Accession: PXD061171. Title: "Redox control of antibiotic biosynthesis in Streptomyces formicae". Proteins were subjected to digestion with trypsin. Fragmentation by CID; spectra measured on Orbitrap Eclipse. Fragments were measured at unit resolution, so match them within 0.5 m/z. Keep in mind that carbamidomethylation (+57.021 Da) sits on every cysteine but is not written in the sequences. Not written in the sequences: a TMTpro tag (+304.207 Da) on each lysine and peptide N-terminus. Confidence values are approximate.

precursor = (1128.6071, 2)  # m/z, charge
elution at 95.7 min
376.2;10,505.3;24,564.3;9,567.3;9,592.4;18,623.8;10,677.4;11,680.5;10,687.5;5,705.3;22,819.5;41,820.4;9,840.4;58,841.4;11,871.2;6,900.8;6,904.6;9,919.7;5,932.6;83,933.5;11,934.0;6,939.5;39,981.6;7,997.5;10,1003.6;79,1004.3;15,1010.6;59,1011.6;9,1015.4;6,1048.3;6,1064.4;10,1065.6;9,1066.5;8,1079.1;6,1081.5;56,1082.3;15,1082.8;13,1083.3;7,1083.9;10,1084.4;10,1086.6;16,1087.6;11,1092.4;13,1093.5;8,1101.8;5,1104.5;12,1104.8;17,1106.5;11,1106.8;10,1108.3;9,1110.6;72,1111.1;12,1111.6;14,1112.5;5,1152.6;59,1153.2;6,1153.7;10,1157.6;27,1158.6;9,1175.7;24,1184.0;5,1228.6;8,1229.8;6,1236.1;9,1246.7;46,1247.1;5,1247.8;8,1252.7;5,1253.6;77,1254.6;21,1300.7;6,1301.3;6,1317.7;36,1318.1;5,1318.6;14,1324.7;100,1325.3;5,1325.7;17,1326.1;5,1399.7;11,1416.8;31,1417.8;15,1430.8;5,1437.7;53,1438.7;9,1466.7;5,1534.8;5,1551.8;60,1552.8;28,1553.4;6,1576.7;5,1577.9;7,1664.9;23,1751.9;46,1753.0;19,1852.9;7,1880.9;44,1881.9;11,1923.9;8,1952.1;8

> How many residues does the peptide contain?
Number of residues: 19.

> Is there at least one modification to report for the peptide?
No, there is none to report.

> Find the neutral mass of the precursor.
2255.200 Da; that is (m/z − 1.00728) times 2.

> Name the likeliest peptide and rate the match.
1) AESLNLATAAAVCLYASAR - almost certain

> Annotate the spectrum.
1324.7 y(13) | 932.6 b(6) | 1003.6 b(7) | 1253.6 y(12) | 1551.8 y(15) | 1152.6 y(11) | 1010.6 y(9) | 840.4 y(7) | 1081.5 y(10) | 1437.7 y(14) | 1246.7 b(10) | 1751.9 y(17) | 1880.9 y(18) | 819.5 b(5) | 939.5 y(8) | 1317.7 b(11) | 1416.8 b(12) | 1552.8 y(15) 13C | 1157.6 b(9)-H2O | 1175.7 b(9) | 505.3 b(2) | 1664.9 y(16) | 705.3 b(4) | 1254.6 y(12) 13C | 1753.0 y(17) 13C | 592.4 b(3) | 1086.6 b(8)-H2O | 1082.3 y(10) 13C | 1417.8 b(12) 13C | 1104.5 b(8) | 1399.7 b(12)-NH3 | 933.5 b(6) 13C | 841.4 y(7) 13C | 1881.9 y(18) 13C | 677.4 a(4) | 680.5 y(6) | 1064.4 y(10)-NH3 | 376.2 b(1) | 567.3 y(5) | 904.6 a(6) | 1011.6 y(9) 13C | 1438.7 y(14) 13C | 820.4 b(5) 13C | 1065.6 y(10)-NH3 13C | 564.3 a(3) | 1228.6 b(10)-H2O | 1923.9 b(16) | 1852.9 b(15) | 1300.7 b(11)-NH3 | 687.5 b(4)-H2O | 1576.7 b(13) | 1534.8 y(15)-NH3

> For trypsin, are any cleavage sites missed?
There are none.